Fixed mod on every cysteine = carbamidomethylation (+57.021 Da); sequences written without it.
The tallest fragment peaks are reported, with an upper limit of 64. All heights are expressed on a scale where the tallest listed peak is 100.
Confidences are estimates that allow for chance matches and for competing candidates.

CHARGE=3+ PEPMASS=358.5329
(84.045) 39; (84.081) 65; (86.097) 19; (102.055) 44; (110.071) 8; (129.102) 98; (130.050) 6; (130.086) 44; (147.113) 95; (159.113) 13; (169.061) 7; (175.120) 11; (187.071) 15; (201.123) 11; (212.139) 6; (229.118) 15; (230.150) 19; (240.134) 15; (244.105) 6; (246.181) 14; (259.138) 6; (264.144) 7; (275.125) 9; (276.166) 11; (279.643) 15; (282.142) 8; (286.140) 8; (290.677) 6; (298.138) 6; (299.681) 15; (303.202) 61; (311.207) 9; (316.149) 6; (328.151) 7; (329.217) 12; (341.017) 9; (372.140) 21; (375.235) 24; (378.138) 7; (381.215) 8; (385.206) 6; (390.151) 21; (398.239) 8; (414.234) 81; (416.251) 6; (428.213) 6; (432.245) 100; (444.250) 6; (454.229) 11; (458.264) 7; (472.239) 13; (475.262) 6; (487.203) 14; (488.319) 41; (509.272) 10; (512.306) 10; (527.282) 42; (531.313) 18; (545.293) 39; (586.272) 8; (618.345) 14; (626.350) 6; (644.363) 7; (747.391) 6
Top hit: HHDPVLVTR, 99%
PTMs: none
Formula: C47H76N16O13
Mass error: -0.8 ppm
Cleavages seen: 7 of 8
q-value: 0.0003
Organism: Segatella baroniae
Measured neutral mass: 1072.577 Da
Order not shown by the fragments: none
Fragment ions: immonium L/I at 86.097, immonium H at 110.071, y1 at 175.120, b4(2+) at 244.105, y2-NH3 at 259.138, b2 at 275.125, y2 at 276.166, b3-H2O at 372.140, y3 at 375.235, b3 at 390.151, b4 at 487.203, y4 at 488.319, b5 at 586.272
Another precursor seems to contribute: TKVESVEGVK (3+), giving y1 at 147.113, b2 at 230.150, y2 at 246.181, y3 at 303.202, b3 at 329.217, y4 at 432.245, y5 at 531.313, b5 at 545.293, y6 at 618.345, b6 at 644.363, y7 at 747.391

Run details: Origin (species): Segatella baroniae B14. Recorded for this sample: strain: B14; material: cells; medium: M2-B. The digest was prepared with trypsin. Spectra from Q Exactive HF, fragmentation method HCD.